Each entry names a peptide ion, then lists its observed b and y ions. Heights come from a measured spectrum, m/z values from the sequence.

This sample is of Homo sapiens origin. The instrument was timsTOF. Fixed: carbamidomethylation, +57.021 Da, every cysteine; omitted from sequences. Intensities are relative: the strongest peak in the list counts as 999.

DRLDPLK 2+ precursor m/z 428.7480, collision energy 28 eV
260.20 148 y2
272.14 191 b2
357.25 138 y3
385.22 75 b3
472.28 95 y4
500.25 999 b4
597.30 175 b5
710.38 175 b6

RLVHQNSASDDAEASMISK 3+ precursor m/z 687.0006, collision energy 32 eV
369.26 337 b3
374.71 425 b6²⁺
418.23 447 b7²⁺
453.75 999 b8²⁺
478.27 364 y4
506.32 646 b4
554.78 475 b10²⁺
565.30 337 y5
612.29 188 b11²⁺
634.38 613 b5
636.34 287 y6
647.81 773 b12²⁺
712.33 546 b13²⁺
747.85 624 b14²⁺
748.42 50 b6
765.38 944 y7
791.37 381 b15²⁺
835.45 292 b7
836.42 359 y8
951.45 729 y9
1066.47 464 y10
1153.50 397 y11
1224.54 480 y12

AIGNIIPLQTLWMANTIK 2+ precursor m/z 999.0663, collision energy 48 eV
356.19 584 b4
469.28 999 b5
475.29 284 y4
582.36 561 b6
677.37 446 y6
1077.58 430 y9
1415.77 615 y12

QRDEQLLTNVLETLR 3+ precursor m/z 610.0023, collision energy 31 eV
389.25 959 y3
518.29 999 y4
529.24 422 b4
631.38 674 y5
657.30 73 b5
730.45 569 y6
770.38 942 b6
844.49 439 y7
883.46 439 b7
945.54 317 y8
984.51 650 b8
1058.62 487 y9

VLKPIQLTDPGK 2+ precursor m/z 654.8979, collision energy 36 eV
301.19 974 y3
416.21 495 y4
438.31 235 b4
517.26 798 y5
551.39 420 b5
630.35 579 y6
679.45 151 b6
758.40 999 y7
792.53 378 b7
893.58 453 b8
968.54 940 y9
1008.61 235 b9
1096.64 84 y10
1162.68 621 b11

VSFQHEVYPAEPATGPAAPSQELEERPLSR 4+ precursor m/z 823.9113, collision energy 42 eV
462.23 990 b4
472.29 363 y4
579.78 954 b10²⁺
599.29 227 b5
672.35 654 y11²⁺
720.88 681 y12²⁺
728.34 436 b6
728.35 690 b13²⁺
807.38 581 b15²⁺
827.40 463 b7
840.44 754 y15²⁺
868.95 999 y16²⁺
919.47 908 y17²⁺
990.47 481 b8
999.56 336 y8
1003.52 618 y19²⁺
1103.56 409 y21²⁺
1158.56 681 b10
1287.60 463 b11

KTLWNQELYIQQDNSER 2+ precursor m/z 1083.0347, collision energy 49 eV
343.23 999 b3
505.24 234 y4
876.38 518 y7
900.46 666 b7
989.46 604 y8
1176.60 617 b9
1522.71 641 y12
1636.76 111 y13

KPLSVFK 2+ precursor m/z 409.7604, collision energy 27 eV
294.18 421 y2
339.24 370 b3
393.25 406 y3
426.27 442 b4
480.28 333 y4
525.34 406 b5
593.37 599 y5
672.41 323 b6
690.42 999 y6

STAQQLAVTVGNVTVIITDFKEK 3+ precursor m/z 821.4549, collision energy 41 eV
388.18 573 b4
404.25 309 y3
497.28 654 y8²⁺
516.24 595 b5
551.32 543 y4
597.34 132 y10²⁺
629.33 140 b6
646.88 999 y11²⁺
666.35 955 y5
703.90 573 y12²⁺
732.41 485 y13²⁺
767.39 316 y6
781.94 507 y14²⁺
799.43 140 b8
832.47 654 y15²⁺
880.48 360 y7
917.52 397 y17²⁺
993.56 713 y8
1137.64 558 y21²⁺
1193.68 345 y10
1406.79 455 y12
1463.81 448 y13

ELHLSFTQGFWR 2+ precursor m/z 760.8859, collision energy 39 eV
380.19 578 b3
493.28 970 b4
508.27 401 y3
580.31 999 b5
693.35 529 y5
727.38 196 b6
794.39 460 y6
941.46 215 y7
1028.49 862 y8
1141.58 539 y9
1346.65 803 b11

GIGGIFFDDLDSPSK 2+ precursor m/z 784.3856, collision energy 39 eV
228.13 948 b3
285.16 745 b4
331.20 999 y3
398.24 567 b5
418.23 974 y4
533.26 288 y5
545.31 372 b6
646.34 542 y6
692.38 296 b7
761.37 356 y7
876.39 483 y8
922.43 390 b9
1023.46 601 y9
1035.51 347 b10
1150.54 474 b11
1170.53 398 y10
1397.66 457 y13

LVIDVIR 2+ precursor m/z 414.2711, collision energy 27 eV
288.20 259 y2
387.27 445 y3
441.27 311 b4
502.30 356 y4
615.38 999 y5
714.45 364 y6

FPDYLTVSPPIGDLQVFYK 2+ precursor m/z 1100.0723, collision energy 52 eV
360.16 945 b3
523.22 999 b4
556.31 709 y4
636.30 548 b5
684.37 644 y5
737.35 494 b6
797.46 505 y6
836.42 569 b7
923.45 473 b8
969.50 97 y8
1020.50 290 b9
1276.69 849 y11
1363.73 365 y12
1462.79 408 y13

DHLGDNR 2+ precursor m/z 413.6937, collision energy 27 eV
253.09 357 b2
289.16 999 y2
366.18 469 b3
404.19 363 y3
423.20 257 b4
461.21 692 y4
538.23 435 b5
574.29 854 y5